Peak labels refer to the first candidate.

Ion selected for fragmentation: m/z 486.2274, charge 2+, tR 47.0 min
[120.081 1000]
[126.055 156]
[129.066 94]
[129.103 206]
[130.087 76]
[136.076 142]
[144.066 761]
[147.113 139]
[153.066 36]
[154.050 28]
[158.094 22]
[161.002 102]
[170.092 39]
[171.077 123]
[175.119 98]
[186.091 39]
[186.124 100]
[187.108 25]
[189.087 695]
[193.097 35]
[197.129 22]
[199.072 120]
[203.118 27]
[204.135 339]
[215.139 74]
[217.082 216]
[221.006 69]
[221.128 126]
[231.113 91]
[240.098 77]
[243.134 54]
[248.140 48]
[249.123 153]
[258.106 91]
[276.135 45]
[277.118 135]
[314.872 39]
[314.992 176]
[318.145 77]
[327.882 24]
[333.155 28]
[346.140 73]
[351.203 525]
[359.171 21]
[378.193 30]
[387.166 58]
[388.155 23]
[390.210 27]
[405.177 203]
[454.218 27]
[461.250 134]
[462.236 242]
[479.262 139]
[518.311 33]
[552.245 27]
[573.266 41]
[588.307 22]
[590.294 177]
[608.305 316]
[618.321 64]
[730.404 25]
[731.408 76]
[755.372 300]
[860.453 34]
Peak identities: 147.113 [y1 +K] | 204.135 [y2 +G] | 351.203 [y3 +F] | 479.262 [y4 +Q] | 608.305 [y5 +E] | 755.372 [y6 +F] | 378.193 [y6^2] | 217.082 [b2 +DT] | 129.103 [y1-18] | 130.087 [y1-17] | 186.124 [y2-18] | 187.108 [y2-17] | 461.250 [y4-18] | 462.236 [y4-17] | 590.294 [y5-18] | 199.072 [b2-18] | 346.140 [b3-18] | 189.087 [a2] | 221.128 [TF-28 internal] | 231.113 [TF-18 internal] | 248.140 [QF-28 internal] | 249.123 [TF internal] | 276.135 [QF internal] | 277.118 [FE internal] | 333.155 [QFG internal] | 387.166 [FEQ-18 internal] | 405.177 [FEQ internal] | 552.245 [FEQF internal] | 120.081 [imm F]
What it could be:
* DTFEQFGK, almost certain, 99%
Explained intensity: 67%
Backbone bonds with an ion: 6 of 7
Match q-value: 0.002
Measured neutral mass: 970.440 Da

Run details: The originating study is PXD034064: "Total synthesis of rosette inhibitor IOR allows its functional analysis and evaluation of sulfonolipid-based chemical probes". The sample was digested using trypsin.